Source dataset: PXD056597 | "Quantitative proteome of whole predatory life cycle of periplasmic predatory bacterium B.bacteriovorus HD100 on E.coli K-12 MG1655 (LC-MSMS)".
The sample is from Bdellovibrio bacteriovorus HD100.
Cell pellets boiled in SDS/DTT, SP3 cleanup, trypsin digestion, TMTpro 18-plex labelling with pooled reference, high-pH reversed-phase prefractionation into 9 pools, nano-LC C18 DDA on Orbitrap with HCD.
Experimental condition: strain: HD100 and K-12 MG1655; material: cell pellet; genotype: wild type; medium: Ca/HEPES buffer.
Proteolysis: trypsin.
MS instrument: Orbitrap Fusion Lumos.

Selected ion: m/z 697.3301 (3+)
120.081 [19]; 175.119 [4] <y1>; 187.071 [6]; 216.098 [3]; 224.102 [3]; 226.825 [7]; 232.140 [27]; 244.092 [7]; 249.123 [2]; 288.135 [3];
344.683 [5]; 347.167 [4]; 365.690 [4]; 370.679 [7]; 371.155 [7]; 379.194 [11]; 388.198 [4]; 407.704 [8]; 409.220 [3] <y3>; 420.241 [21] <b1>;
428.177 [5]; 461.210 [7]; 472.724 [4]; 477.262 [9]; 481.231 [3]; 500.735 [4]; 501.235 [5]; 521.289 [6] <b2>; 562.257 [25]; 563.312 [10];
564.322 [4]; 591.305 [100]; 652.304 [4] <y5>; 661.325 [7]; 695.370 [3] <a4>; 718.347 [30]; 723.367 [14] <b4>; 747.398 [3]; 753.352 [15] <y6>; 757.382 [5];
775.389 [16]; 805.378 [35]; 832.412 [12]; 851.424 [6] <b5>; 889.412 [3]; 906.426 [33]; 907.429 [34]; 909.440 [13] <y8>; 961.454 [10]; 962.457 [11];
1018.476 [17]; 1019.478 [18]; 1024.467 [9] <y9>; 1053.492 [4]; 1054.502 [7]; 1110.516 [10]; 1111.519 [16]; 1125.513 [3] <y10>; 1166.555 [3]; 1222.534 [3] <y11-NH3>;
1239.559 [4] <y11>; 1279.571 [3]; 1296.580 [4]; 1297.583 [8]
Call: [TMTpro]-DTAMQNTDGVTNEAYR, 99%
Elemental formula: C79[13C]7H137N23[15N]2O33S
Monoisotopic mass: 2088.9707 Da
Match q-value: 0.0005